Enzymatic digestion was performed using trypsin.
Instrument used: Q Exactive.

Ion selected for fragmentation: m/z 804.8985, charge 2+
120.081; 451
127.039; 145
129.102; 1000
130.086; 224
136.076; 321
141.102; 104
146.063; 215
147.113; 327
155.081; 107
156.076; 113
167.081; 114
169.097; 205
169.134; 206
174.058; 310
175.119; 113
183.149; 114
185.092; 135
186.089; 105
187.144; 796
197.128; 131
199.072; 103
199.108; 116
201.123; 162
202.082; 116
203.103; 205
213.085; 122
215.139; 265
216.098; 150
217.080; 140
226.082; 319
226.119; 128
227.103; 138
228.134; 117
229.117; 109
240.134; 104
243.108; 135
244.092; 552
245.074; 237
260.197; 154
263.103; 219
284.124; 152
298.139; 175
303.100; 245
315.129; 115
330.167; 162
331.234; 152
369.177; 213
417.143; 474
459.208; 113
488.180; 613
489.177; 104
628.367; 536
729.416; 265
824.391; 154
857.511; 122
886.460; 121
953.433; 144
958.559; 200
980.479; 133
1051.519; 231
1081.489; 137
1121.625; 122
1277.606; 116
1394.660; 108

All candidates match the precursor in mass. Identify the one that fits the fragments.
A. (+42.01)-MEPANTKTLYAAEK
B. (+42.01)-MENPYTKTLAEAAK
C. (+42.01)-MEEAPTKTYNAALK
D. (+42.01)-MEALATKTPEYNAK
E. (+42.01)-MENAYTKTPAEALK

Best fit: E
b and y ion matches: 3 for A, 4 for B, 5 for C, 4 for D and 12 for E.

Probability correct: 0.99
Matched peaks: 147.113 -> y1, 260.197 -> y2, 331.234 -> y3, 628.367 -> y6, 729.416 -> y7, 857.511 -> y8, 958.559 -> y9, 1121.625 -> y10, 174.058 -> b1, 303.100 -> b2, 417.143 -> b3, 488.180 -> b4, 129.102 -> y1-H2O, 130.086 -> y1-NH3, 146.063 -> a1, 298.139 -> PAE internal, 315.129 -> ENA internal, 369.177 -> PAEA internal, 136.076 -> imm(Y)